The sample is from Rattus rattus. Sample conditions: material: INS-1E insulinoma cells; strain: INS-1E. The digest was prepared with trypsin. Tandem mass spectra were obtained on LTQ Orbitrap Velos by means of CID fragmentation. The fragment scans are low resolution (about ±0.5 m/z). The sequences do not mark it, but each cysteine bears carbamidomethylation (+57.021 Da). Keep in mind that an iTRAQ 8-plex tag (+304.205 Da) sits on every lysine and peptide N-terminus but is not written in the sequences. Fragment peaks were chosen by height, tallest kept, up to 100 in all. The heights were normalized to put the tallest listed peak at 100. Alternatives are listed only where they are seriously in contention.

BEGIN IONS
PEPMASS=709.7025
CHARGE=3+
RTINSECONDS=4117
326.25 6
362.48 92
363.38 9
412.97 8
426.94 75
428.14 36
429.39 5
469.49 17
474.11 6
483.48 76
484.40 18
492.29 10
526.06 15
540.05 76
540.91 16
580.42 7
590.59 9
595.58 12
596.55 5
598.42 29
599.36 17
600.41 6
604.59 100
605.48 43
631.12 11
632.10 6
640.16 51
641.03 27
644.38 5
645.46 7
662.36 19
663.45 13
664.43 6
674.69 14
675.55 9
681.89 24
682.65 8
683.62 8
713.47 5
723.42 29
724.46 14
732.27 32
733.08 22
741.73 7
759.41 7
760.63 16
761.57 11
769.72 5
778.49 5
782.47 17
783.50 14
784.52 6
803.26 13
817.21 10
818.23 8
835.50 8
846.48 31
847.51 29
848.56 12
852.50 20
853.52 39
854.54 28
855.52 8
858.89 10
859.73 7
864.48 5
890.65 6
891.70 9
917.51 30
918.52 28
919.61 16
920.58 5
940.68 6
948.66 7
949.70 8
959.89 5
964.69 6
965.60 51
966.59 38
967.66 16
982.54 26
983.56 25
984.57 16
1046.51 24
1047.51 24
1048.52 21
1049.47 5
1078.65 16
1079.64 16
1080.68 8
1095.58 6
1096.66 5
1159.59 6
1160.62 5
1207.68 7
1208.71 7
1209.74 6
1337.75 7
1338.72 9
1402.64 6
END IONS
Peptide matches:
* ESSDENLMEHSLK (moderate, 75%)
Neutral mass: 2126.086 Da
Labelled peaks:
- 326.25: y3^2
- 362.48: b4^2
- 426.94: b5^2
- 483.48: b6^2
- 540.05: b7^2
- 580.42: a3
- 723.42: b4
- 724.46: b4 iso1
- 760.63: y10^2
- 782.47: b11^2
- 852.50: b5
- 917.51: y5